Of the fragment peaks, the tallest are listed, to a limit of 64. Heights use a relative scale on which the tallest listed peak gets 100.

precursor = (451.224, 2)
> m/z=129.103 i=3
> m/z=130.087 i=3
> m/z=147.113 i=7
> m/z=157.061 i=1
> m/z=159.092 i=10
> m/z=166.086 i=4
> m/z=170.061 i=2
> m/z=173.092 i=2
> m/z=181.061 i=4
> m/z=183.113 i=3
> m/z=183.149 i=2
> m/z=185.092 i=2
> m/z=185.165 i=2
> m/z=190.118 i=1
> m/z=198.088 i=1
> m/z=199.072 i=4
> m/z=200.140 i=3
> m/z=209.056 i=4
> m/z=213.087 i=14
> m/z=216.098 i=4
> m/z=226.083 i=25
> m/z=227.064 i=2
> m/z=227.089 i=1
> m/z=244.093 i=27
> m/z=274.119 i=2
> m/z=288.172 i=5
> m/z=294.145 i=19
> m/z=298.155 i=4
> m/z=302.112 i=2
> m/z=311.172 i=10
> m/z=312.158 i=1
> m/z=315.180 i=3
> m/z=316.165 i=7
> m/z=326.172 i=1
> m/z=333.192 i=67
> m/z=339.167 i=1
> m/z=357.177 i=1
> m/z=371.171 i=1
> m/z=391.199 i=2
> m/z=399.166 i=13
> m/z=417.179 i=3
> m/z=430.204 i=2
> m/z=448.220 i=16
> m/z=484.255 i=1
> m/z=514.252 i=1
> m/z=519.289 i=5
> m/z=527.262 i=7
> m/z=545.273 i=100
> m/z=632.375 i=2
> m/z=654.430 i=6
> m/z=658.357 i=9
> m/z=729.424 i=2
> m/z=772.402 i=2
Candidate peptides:
  ENIPDWK, probability 99%
Modifications: none; Elemental formula: C41H60N10O13; Calculated monoisotopic mass: 900.4341 Da; Matched intensity: 77%
Matched peaks: 129.103 (y1-H2O) | 130.087 (y1-NH3) | 147.113 (y1) | 159.092 (imm(W)) | 185.092 (int(PD-CO)) | 213.087 (int(PD)) | 216.098 (a2) | 226.083 (b2-H2O) | 227.064 (b2-NH3) | 244.093 (b2) | 274.119 (int(DW-CO)) | 302.112 (int(DW)) | 315.180 (y2-H2O) | 316.165 (y2-NH3) | 326.172 (int(IPD)) | 333.192 (y2) | 339.167 (b3-H2O) | 357.177 (b3) | 399.166 (int(PDW)) | 448.220 (y3) | 527.262 (y4-H2O) | 545.273 (y4) | 658.357 (y5) | 772.402 (y6)

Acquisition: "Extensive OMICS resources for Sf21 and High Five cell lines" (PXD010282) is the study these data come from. The study's record names Spodoptera frugiperda and Trichoplusia ni. Sample details: strain: High Five; material: cells; extract: tryptic peptides, high pH reversed-phase prefractionated; method: MaxQuant Andromeda peak list, HCD FTMS. Cleavage enzyme: trypsin. These are deconvoluted peaks, so an ion of higher charge, the precursor included, can appear at its 1+ m/z.